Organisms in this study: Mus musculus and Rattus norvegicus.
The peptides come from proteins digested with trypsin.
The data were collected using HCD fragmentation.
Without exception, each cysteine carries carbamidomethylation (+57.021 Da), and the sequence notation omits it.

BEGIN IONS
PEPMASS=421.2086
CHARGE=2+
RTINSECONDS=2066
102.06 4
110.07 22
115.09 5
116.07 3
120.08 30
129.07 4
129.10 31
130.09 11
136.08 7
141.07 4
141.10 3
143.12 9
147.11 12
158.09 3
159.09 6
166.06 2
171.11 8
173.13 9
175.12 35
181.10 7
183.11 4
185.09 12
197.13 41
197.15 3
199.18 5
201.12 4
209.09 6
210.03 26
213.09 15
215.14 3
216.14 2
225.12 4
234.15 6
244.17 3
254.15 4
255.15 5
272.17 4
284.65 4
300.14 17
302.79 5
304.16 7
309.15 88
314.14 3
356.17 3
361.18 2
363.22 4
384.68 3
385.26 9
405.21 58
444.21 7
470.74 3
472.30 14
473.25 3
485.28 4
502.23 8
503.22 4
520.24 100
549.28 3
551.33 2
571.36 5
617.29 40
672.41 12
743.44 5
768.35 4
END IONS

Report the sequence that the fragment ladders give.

Given a precursor m/z of 421.2086 and a charge of 2+, the neutral mass equals 840.403 Da.

The y ions, taken from the C-terminus, build up from water plus a proton (19.018):
y1 175.12: +156.10 = R
y2 304.16: +129.04 = E
y3 405.21: +101.05 = T
y4 520.24: +115.03 = D
y5 617.29: +97.05 = P
The whole peptide (MH+) lies 224.12 above the last y ion, matching an unread stretch

From these steps alone: [224.12]PDTER.

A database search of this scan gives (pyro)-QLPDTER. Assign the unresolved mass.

The gap of 224.12 is (pyro)-QL, calculated 224.116.
Whole peptide: calculated 840.398 Da, measured 840.403.

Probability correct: 99%
Ion assignments:
| m/z | ion |
|---|---|
| 520.24 | y4+ |
| 309.15 | y5++ |
| 405.21 | y3+ |
| 197.13 | a2+ |
| 617.29 | y5+ |
| 175.12 | y1+ |
| 300.14 | y5-H2O++ |
| 213.09 | int. PD |
| 185.09 | int. PD-CO |
| 502.23 | y4-H2O+ |
| 304.16 | y2+ |
| 102.06 | Imm-E |
| 225.12 | b2+ |
| 314.14 | int. PDT |
| 158.09 | y1-NH3+ |